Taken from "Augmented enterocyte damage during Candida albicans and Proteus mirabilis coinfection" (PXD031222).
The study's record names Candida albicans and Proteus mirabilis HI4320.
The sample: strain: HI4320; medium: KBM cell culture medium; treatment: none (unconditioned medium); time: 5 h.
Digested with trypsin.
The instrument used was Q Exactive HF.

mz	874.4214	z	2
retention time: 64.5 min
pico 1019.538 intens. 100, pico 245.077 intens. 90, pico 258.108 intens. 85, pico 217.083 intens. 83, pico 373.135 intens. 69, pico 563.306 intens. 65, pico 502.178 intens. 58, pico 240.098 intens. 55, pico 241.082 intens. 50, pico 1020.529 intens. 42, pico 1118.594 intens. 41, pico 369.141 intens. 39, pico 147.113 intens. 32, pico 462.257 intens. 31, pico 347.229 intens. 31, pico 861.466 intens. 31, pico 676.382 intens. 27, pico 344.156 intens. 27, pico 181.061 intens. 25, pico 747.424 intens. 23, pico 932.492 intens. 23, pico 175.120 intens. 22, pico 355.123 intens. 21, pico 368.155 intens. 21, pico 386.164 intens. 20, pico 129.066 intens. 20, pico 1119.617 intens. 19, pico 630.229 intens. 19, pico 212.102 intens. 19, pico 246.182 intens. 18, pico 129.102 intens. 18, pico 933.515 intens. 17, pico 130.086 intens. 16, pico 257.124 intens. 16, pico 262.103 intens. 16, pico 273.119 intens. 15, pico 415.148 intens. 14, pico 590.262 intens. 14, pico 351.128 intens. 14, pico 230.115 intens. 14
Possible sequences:
#1 DEQEQVSANALTDTVK, probability 0.99
Chemical formula: C71H118N20O31
Calculated monoisotopic mass: 1746.8272 Da
Mass error: +0.6 ppm
Protein match: Ribonuclease E (rne, B4ETC0)
Location: 778-793
Taxon: Proteus mirabilis
Observed mass: 1746.828 Da
Stretches of unproven order: D1-E2
Fragment ions:
| m/z | ion |
|---|---|
| 147.113 | y1 |
| 246.182 | y2 |
| 347.229 | y3 |
| 462.257 | y4 |
| 563.306 | y5 |
| 676.382 | y6 |
| 747.424 | y7 |
| 861.466 | y8 |
| 932.492 | y9 |
| 1019.538 | y10 |
| 1118.594 | y11 |
| 245.077 | b2 |
| 373.135 | b3 |
| 502.178 | b4 |
| 630.229 | b5 |
| 129.102 | y1-H2O |
| 130.086 | y1-NH3 |
| 355.123 | b3-H2O |
| 217.083 | a2 |
| 230.115 | internal-EQ-CO |
| 240.098 | internal-EQ-H2O |
| 257.124 | internal-ANA |
| 258.108 | internal-EQ |
| 273.119 | internal-SAN |
| 344.156 | internal-SANA |
| 368.155 | internal-QEQ-H2O |
| 386.164 | internal-QEQ |